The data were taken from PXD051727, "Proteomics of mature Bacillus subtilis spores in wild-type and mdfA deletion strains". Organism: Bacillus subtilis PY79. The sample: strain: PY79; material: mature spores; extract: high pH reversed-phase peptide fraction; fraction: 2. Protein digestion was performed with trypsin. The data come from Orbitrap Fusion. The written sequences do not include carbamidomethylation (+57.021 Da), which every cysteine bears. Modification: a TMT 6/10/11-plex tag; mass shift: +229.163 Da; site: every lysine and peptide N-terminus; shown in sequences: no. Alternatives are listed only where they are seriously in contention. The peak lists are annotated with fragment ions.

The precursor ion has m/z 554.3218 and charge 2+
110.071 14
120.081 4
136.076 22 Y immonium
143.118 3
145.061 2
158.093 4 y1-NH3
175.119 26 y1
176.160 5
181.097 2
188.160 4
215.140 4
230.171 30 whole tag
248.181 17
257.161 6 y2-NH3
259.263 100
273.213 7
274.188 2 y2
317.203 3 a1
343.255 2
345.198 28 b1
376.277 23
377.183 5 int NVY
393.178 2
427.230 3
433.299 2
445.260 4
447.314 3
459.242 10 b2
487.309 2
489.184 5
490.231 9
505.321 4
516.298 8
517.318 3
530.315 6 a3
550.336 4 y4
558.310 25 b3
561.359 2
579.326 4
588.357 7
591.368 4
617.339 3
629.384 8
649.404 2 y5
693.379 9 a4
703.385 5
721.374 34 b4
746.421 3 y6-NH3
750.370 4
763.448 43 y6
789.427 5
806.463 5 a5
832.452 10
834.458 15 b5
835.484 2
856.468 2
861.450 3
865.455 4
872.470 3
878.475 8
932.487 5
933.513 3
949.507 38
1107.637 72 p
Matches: {"N(deam)NVYIVR": "99%"}
Chemical formula: C47[13C]4H83N12[15N]O14
Theoretical neutral mass: 1106.6287 Da
Matched intensity: 50%
Species: Bacillus subtilis
Measured neutral mass: 1106.629 Da
Order not shown by the fragments: none